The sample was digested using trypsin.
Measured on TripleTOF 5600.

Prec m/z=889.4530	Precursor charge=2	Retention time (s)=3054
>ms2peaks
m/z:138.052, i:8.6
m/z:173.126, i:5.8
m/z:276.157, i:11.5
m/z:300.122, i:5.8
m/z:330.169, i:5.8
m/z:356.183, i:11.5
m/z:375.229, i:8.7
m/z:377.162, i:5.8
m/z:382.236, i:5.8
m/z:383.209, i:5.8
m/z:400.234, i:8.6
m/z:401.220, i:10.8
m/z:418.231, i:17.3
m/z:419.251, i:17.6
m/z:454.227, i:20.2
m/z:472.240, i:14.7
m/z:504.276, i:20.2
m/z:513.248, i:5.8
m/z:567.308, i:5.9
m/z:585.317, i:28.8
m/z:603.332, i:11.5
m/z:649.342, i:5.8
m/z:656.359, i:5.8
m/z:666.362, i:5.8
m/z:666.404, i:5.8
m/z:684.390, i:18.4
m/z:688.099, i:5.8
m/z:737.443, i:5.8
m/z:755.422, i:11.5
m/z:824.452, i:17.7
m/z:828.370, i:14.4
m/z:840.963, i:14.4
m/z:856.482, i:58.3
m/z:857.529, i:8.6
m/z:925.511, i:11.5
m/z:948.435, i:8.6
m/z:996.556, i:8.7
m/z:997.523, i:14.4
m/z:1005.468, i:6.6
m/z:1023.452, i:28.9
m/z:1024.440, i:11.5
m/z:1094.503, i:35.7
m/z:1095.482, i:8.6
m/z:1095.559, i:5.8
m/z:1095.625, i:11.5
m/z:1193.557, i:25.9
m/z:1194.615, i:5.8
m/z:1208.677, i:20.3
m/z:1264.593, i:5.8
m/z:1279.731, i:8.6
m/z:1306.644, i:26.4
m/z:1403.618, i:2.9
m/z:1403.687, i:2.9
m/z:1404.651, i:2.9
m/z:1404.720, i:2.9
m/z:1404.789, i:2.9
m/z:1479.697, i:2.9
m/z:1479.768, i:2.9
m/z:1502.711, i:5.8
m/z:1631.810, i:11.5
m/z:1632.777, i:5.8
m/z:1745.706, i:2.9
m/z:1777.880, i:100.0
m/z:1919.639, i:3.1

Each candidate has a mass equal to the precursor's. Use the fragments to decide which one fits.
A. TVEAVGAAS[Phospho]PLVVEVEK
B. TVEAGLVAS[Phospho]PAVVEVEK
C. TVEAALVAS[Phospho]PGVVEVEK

Choose C, TVEAALVAS[Phospho]PGVVEVEK.

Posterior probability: 99%
Marked peaks: 276.16 (y_2), 375.23 (y_3), 504.28 (y_4), 603.33 (y_5), 856.48 (y_8), 1094.50 (y_10), 1306.64 (y_12), 330.17 (b_3), 472.24 (b_5), 585.32 (b_6), 684.39 (b_7), 755.42 (b_8), 1403.69 (b_14), 1631.81 (b_16), 925.51 (y_9-H3PO4), 1005.47 (y_9-H2O), 996.56 (y_10-H3PO4), 1095.63 (y_11-H3PO4), 1208.68 (y_12-H3PO4), 1279.73 (y_13-H3PO4), 454.23 (b_5-H2O), 567.31 (b_6-H2O), 824.45 (b_9-H3PO4), 1404.79 (b_15-H3PO4), 173.13 (a_2)